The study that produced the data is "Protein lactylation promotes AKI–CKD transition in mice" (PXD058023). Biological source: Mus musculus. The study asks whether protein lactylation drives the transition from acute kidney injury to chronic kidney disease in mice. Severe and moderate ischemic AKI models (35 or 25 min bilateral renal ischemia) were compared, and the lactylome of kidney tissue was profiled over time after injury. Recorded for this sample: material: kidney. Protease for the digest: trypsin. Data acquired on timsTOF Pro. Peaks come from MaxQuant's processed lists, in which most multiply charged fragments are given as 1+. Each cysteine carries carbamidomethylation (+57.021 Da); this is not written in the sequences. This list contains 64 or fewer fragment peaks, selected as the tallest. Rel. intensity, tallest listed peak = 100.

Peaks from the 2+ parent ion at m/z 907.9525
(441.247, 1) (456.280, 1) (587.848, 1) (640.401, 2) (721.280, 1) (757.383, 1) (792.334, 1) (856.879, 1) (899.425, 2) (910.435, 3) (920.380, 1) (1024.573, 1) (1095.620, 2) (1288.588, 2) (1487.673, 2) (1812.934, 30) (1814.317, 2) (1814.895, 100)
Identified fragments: 456.280 is b(3); 640.401 is b(5); 899.425 is precursor-NH3++; 1024.573 is b(8); 1095.620 is b(9); 1288.588 is y(11); 1487.673 is y(13); 1814.895 is precursor
Proposed sequence: K(+86.04)IQALQQQADDAEDR
Posterior probability: 0.40
Alternative assignments: none